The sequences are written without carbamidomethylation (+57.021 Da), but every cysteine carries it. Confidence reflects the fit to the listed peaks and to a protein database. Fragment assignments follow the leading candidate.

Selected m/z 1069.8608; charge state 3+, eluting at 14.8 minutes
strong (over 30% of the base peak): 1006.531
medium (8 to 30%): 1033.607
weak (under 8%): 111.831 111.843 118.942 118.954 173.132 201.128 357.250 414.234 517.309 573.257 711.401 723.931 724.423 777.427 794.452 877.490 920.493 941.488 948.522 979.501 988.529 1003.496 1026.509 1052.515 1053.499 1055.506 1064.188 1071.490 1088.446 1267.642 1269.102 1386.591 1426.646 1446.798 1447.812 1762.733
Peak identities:
1033.61,y9
1267.64,y22^2+
711.40,y6
357.25,y3
723.93,y13^2+
517.31,y9^2+
1386.59,b12
1064.19,parent-NH3^3+
573.26,b5
Call: SLENETPNKEEDCQSPTSKPPKPEQPLK - highly likely
Modified residues: only the fixed ones | Error: +6.4 ppm | Bonds covered: 7 of 27 | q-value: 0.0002 | Source protein: Eukaryotic translation initiation factor 4B (EIF4B, F1MYS7) | Precursor neutral mass: 3206.561 Da | Residues whose order the peaks leave open: S1-E5, P7-D12, C13-S15, P16-K19, P20-K22, P23-Q25, P26-K28

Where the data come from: Species of origin: Bos taurus. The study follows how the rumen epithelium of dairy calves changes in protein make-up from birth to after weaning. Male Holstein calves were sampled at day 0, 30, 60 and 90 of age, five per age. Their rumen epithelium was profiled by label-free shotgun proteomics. Recorded for this sample: strain: Holstein; material: rumen epithelium. The proteins were cleaved with trypsin. Which instrument and fragmentation? Q Exactive HF and HCD.